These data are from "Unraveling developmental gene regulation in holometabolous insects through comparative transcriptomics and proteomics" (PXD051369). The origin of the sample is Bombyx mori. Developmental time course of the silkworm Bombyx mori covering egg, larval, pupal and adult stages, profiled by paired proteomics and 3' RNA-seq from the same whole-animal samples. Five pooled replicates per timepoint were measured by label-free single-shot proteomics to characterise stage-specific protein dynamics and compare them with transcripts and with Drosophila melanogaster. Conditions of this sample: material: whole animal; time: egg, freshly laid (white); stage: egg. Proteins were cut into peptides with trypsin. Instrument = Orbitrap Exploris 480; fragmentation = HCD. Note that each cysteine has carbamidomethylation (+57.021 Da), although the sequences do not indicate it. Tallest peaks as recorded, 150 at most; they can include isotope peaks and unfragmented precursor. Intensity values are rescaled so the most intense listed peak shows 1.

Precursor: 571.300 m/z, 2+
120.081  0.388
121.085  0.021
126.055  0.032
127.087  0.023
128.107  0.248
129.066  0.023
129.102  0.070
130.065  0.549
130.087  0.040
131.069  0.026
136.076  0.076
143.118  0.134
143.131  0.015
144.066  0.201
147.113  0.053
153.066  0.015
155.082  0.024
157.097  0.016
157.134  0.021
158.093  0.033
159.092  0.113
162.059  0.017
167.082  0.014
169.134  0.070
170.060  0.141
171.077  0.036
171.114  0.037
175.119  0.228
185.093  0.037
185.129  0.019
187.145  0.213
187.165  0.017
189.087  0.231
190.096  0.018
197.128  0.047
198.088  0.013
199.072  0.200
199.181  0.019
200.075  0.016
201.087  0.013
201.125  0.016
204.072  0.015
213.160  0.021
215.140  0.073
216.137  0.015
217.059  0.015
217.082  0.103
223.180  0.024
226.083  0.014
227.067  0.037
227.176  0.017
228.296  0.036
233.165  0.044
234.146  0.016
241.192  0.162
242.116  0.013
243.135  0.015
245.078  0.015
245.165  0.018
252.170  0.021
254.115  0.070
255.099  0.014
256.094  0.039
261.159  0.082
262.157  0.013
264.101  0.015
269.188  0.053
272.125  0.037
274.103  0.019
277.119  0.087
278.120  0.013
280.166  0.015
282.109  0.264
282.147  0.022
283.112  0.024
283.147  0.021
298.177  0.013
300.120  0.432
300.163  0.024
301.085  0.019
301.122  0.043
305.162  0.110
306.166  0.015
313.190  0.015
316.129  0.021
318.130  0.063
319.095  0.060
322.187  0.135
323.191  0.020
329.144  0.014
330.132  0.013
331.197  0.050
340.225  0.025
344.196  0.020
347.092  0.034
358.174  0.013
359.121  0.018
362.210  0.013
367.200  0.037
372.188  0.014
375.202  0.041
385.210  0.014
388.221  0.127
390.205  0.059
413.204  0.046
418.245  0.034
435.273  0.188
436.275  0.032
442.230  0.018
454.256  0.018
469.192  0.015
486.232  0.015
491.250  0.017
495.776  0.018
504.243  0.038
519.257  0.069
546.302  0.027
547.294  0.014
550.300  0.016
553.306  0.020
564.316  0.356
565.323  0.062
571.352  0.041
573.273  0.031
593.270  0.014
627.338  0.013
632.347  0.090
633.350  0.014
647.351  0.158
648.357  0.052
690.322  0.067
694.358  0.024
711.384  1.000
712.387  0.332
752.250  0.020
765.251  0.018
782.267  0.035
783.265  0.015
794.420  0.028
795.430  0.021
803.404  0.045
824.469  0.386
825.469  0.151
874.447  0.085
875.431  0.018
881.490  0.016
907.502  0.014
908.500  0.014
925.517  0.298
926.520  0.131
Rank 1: DTTLFEIFR 99%
Mods: none; Chemical formula: C53H80N12O16; Theoretical neutral mass: 1140.5815 Da; Matched intensity: 55%; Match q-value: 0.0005; Neutral mass: 1140.585 Da; Residues whose order the peaks leave open: D1-T2
What each peak is: 120.081 Imm-F, 121.085 Imm-F 13C, 158.093 y1-NH3, 175.119 y1, 187.145 TL-CO internal, 189.087 a2, 197.128 TL-H2O internal, 199.072 b2-H2O, 200.075 b2-H2O 13C, 215.140 TL internal, 217.082 b2, 233.165 LF-CO internal, 243.135 EI internal, 261.159 LF internal, 277.119 FE internal, 278.120 FE internal 13C, 300.120 b3-H2O, 301.122 b3-H2O 13C, 305.162 y2-NH3, 306.166 y2-NH3 13C, 318.130 b3, 322.187 y2, 323.191 y2 13C, 344.196 TLF-H2O internal, 362.210 TLF internal, 390.205 LFE internal, 413.204 b4-H2O, 418.245 y3-NH3, 435.273 y3, 436.275 y3 13C, 454.256 y7-H2O 2+, 491.250 TLFE internal, 546.302 y4-H2O, 547.294 y4-NH3, 564.316 y4, 565.323 y4 13C, 694.358 y5-NH3, 711.384 y5, 712.387 y5 13C, 824.469 y6, 825.469 y6 13C, 907.502 y7-H2O, 908.500 y7-H2O 13C, 925.517 y7, 926.520 y7 13C